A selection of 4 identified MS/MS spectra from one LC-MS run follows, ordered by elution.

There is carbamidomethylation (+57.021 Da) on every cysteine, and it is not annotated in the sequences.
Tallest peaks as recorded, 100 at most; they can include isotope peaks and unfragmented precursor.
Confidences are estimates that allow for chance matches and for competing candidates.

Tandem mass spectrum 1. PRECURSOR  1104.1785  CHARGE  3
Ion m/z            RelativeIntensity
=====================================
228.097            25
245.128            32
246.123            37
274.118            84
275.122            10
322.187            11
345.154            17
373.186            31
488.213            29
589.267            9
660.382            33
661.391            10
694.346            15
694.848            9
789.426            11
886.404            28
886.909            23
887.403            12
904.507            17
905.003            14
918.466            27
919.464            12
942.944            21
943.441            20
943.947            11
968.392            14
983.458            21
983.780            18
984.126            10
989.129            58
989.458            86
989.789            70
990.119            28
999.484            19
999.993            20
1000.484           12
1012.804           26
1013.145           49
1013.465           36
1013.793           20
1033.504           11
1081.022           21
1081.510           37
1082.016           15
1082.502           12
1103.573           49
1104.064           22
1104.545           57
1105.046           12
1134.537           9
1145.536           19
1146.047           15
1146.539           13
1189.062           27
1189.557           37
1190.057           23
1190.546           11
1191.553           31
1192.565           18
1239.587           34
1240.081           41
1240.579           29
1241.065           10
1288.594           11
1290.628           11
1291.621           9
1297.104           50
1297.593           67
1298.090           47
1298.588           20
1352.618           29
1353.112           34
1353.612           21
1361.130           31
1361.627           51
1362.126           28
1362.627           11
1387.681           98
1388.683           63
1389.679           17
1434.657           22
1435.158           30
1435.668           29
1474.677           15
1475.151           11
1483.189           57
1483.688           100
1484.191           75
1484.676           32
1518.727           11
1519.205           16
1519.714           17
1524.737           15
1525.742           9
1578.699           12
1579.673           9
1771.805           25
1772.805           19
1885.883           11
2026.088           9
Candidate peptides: {"SWAPFQDTSEYIISCHPVGTDEEPLQFR via the M+1 peak": "90%"}
Modified residues: only the fixed ones | Molecular formula: C148H213N37O48S | Species: Homo sapiens | Measured neutral mass: 3309.514 Da (M+1 peak) | Residues the ladder does not order: S1-W2, S14-C15, P24-Q26, F27-R28
Ions assigned: 245.128 = internal PF | 246.123 = a2 | 274.118 = b2 | 275.122 = b2 isotope | 322.187 = y2 | 345.154 = b3 | 373.186 = internal PFQ | 488.213 = internal PFQD | 589.267 = b5 | 660.382 = y5 | 661.391 = y5 isotope | 694.346 = y12(2+) | 694.848 = y12(2+) isotope | 789.426 = y6 | 886.404 = y15(2+) | 886.909 = y15(2+) isotope | 887.403 = y15(2+) 2nd isotope | 918.466 = y7 | 919.464 = y7 isotope | 942.944 = y16(2+) | 943.441 = y16(2+) isotope | 943.947 = y16(2+) 2nd isotope | 989.129 = y25(3+) | 989.458 = y25(3+) isotope | 989.789 = y25(3+) 2nd isotope | 990.119 = y25(3+) 3rd isotope | 999.484 = y17(2+) | 999.993 = y17(2+) isotope | 1012.804 = y26(3+) | 1013.145 = y26(3+) isotope | 1033.504 = y8 | 1081.022 = y18(2+) | 1134.537 = y9 | 1145.536 = y19(2+) | 1146.047 = y19(2+) isotope | 1146.539 = y19(2+) 2nd isotope | 1189.062 = y20(2+) | 1189.557 = y20(2+) isotope | 1190.057 = y20(2+) 2nd isotope | 1191.553 = y10 | 1192.565 = y10 isotope | 1239.587 = y21(2+) | 1240.081 = y21(2+) isotope | 1240.579 = y21(2+) 2nd isotope | 1290.628 = y11 | 1291.621 = y11 isotope | 1297.104 = y22(2+) | 1352.618 = y23-NH3(2+) | 1353.112 = y23-NH3(2+) isotope | 1353.612 = y23-NH3(2+) 2nd isotope | 1361.130 = y23(2+) | 1361.627 = y23(2+) isotope | 1362.126 = y23(2+) 2nd isotope | 1362.627 = y23(2+) 3rd isotope | 1387.681 = y12 | 1388.683 = y12 isotope | 1389.679 = y12 2nd isotope | 1434.657 = y24(2+) | 1435.158 = y24(2+) isotope | 1435.668 = y24(2+) 2nd isotope | 1474.677 = y25-NH3(2+) | 1483.189 = y25(2+) | 1483.688 = y25(2+) isotope | 1484.191 = y25(2+) 2nd isotope | 1518.727 = y26(2+) | 1524.737 = y13 | 1525.742 = y13 isotope | 1771.805 = y15 | 1772.805 = y15 isotope

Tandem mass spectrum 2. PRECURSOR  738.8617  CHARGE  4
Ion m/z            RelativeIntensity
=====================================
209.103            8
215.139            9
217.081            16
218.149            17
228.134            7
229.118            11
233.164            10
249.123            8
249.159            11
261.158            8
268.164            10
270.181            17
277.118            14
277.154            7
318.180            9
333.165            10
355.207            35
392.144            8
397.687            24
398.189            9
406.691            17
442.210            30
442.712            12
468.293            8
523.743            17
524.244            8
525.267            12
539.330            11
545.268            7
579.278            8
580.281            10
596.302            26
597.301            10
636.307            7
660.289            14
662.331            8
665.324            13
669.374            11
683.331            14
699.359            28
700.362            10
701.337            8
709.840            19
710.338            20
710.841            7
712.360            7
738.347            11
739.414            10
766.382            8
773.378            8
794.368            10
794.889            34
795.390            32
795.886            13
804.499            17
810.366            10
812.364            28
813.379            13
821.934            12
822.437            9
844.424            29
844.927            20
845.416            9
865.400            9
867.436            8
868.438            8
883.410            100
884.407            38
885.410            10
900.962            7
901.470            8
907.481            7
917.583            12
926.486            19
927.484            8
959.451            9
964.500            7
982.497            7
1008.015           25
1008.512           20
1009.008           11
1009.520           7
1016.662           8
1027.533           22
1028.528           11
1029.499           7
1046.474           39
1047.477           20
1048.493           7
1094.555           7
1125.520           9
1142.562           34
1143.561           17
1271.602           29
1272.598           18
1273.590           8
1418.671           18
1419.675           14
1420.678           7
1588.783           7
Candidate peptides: {"(ac)-M(ox)ALQEASEAYLVGLFEDTNLCAIHAK": "90%"}
Modified residues: acetylation on the N-terminus and oxidation on M1 | Molecular formula: C129H202N32O43S2 | Precursor mass error: +4.5 ppm | Species: Homo sapiens | Measured neutral mass: 2951.418 Da | Residues the ladder does not order: M1-A9, N19-L20, A25-K26
Ions assigned: 218.149 = y2 | 270.181 = internal LVG | 318.180 = internal GLF | 355.207 = y3 | 392.144 = internal FED | 468.293 = y4 | 539.330 = y5 | 636.307 = y11(2+) | 699.359 = y6 | 700.362 = y6 isotope | 709.840 = y12(2+) | 710.338 = y12(2+) isotope | 710.841 = y12(2+) 2nd isotope | 766.382 = y13(2+) | 794.889 = y14(2+) | 795.390 = y14(2+) isotope | 795.886 = y14(2+) 2nd isotope | 844.424 = y15(2+) | 844.927 = y15(2+) isotope | 900.962 = y16(2+) | 901.470 = y16(2+) isotope | 926.486 = y8 | 927.484 = y8 isotope | 982.497 = y17(2+) | 1027.533 = y9 | 1028.528 = y9 isotope | 1142.562 = y10 | 1143.561 = y10 isotope | 1271.602 = y11 | 1272.598 = y11 isotope | 1418.671 = y12 | 1419.675 = y12 isotope | 1420.678 = y12 2nd isotope | 1588.783 = y14

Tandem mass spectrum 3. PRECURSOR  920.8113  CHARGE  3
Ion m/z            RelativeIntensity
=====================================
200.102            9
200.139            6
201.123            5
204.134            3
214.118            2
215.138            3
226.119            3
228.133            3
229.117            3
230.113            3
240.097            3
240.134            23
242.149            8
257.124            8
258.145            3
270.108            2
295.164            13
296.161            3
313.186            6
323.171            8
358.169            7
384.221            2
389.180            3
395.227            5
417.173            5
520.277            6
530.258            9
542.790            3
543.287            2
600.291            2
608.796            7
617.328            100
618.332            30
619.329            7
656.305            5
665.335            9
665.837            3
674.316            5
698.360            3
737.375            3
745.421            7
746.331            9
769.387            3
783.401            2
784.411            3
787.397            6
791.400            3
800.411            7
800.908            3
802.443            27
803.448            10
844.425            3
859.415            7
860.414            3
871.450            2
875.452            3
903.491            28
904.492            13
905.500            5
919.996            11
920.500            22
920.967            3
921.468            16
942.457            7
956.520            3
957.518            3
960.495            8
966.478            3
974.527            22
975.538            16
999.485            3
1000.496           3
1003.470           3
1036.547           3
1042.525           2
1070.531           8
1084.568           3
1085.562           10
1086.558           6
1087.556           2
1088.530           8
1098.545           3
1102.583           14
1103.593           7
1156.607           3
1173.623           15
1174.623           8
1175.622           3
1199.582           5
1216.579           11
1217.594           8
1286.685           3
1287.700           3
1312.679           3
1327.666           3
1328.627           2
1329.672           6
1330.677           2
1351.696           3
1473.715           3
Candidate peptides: {"ASVPDGFLSELTQQLAQATGKPPQYI via the M+1 peak": "90%"}
Modified residues: none | Molecular formula: C124H195N31O40 | Species: Homo sapiens | Measured neutral mass: 2759.412 Da (M+1 peak) | Residues the ladder does not order: A1-V3, P4-F7, S9-E10, L11-Q14, P23-Q24, Y25-I26
Ions assigned: 200.102 = internal AQ | 201.123 = internal LS | 215.138 = internal LT | 226.119 = internal PQ | 230.113 = internal TQ | 240.134 = b3-H2O | 242.149 = internal QL | 257.124 = internal QQ | 258.145 = b3 | 270.108 = internal PDG | 295.164 = y2 | 313.186 = internal QLA | 323.171 = internal PPQ | 358.169 = internal TQQ | 384.221 = internal LAQA | 389.180 = internal PQY | 417.173 = internal PDGF | 520.277 = y4 | 530.258 = internal PDGFL | 542.790 = y10-H2O(2+) | 543.287 = y10-H2O(2+) isotope | 617.328 = y5 | 618.332 = y5 isotope | 656.305 = b7-H2O | 674.316 = b7 | 745.421 = y6 | 769.387 = b8-H2O | 787.397 = b8 | 802.443 = y7 | 803.448 = y7 isotope | 903.491 = y8 | 904.492 = y8 isotope | 905.500 = y8 2nd isotope | 956.520 = y9-H2O | 957.518 = y9-H2O isotope | 974.527 = y9 | 975.538 = y9 isotope | 1003.470 = b10 | 1084.568 = y10-H2O | 1085.562 = y10-NH3 | 1086.558 = y10-NH3 isotope | 1087.556 = y10-NH3 2nd isotope | 1098.545 = b11-H2O | 1102.583 = y10 | 1103.593 = y10 isotope | 1156.607 = y11-NH3 | 1173.623 = y11 | 1174.623 = y11 isotope | 1175.622 = y11 2nd isotope | 1199.582 = b12-H2O | 1328.627 = b13-NH3 | 1473.715 = b14

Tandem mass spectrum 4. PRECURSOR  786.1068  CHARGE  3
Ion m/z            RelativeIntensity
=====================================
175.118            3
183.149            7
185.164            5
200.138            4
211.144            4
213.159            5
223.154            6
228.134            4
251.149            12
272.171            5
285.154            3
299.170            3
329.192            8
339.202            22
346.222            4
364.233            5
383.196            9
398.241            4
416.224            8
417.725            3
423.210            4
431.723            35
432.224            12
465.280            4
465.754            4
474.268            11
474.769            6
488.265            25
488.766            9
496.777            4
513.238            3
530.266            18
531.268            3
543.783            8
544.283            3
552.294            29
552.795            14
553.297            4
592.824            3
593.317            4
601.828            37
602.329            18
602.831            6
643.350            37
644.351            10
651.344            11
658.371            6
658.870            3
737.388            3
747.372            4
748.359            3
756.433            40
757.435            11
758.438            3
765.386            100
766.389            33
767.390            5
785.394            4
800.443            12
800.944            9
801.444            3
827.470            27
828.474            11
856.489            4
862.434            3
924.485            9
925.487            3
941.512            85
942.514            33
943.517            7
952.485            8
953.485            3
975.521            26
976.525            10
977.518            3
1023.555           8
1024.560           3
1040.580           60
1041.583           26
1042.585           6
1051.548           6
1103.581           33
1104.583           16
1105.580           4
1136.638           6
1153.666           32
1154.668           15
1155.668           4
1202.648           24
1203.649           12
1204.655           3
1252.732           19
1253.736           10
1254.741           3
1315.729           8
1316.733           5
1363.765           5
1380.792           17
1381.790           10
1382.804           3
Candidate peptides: {"HLLTGENPLQVLVNAIINSGPR via the M+1 peak": "90%"}
Modified residues: none | Molecular formula: C104H175N31O31 | Species: Homo sapiens | Measured neutral mass: 2355.299 Da (M+1 peak) | Residues the ladder does not order: H1-L2, G5-E6
Ions assigned: 175.118 = y1 | 183.149 = internal PL-CO | 185.164 = internal VL-CO | 200.138 = internal QV-CO | 211.144 = internal PL | 213.159 = internal VL | 223.154 = a2 | 228.134 = internal QV | 251.149 = b2 | 272.171 = y2 | 285.154 = internal VNA | 299.170 = internal NAI | 329.192 = y3 | 339.202 = internal PLQ | 346.222 = b3-H2O | 364.233 = b3 | 383.196 = b7(2+) | 398.241 = internal LVNA | 416.224 = y4 | 423.210 = b8-NH3(2+) | 431.723 = b8(2+) | 432.224 = b8(2+) isotope | 465.280 = b4 | 488.265 = b9(2+) | 488.766 = b9(2+) isotope | 513.238 = y5-NH3 | 530.266 = y5 | 531.268 = y5 isotope | 543.783 = b10-NH3(2+) | 544.283 = b10-NH3(2+) isotope | 552.294 = b10(2+) | 552.795 = b10(2+) isotope | 553.297 = b10(2+) 2nd isotope | 592.824 = b11-H2O(2+) | 593.317 = b11-NH3(2+) | 601.828 = b11(2+) | 602.329 = b11(2+) isotope | 602.831 = b11(2+) 2nd isotope | 643.350 = y6 | 644.351 = y6 isotope | 651.344 = b6 | 658.371 = b12(2+) | 658.870 = b12(2+) isotope | 737.388 = a7 | 747.372 = b7-H2O | 748.359 = b7-NH3 | 756.433 = y7 | 757.435 = y7 isotope | 758.438 = y7 2nd isotope | 765.386 = b7 | 766.389 = b7 isotope | 767.390 = b7 2nd isotope | 800.443 = b15(2+) | 800.944 = b15(2+) isotope | 801.444 = b15(2+) 2nd isotope | 827.470 = y8 | 828.474 = y8 isotope | 862.434 = b8 | 924.485 = y9-NH3 | 925.487 = y9-NH3 isotope | 941.512 = y9 | 942.514 = y9 isotope | 943.517 = y9 2nd isotope | 975.521 = b9 | 976.525 = b9 isotope | 1023.555 = y10-NH3 | 1024.560 = y10-NH3 isotope | 1040.580 = y10 | 1041.583 = y10 isotope | 1042.585 = y10 2nd isotope | 1103.581 = b10 | 1104.583 = b10 isotope | 1105.580 = b10 2nd isotope | 1136.638 = y11-NH3 | 1153.666 = y11 | 1154.668 = y11 isotope | 1155.668 = y11 2nd isotope | 1202.648 = b11 | 1203.649 = b11 isotope | 1204.655 = b11 2nd isotope | 1252.732 = y12 | 1253.736 = y12 isotope | 1254.741 = y12 2nd isotope | 1315.729 = b12 | 1316.733 = b12 isotope | 1363.765 = y13-NH3 | 1380.792 = y13 | 1381.790 = y13 isotope | 1382.804 = y13 2nd isotope

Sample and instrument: This one is from Homo sapiens. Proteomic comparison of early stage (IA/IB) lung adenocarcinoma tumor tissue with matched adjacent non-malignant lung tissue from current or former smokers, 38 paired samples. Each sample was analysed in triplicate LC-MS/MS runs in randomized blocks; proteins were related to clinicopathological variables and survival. MS2 fragmentation method: HCD.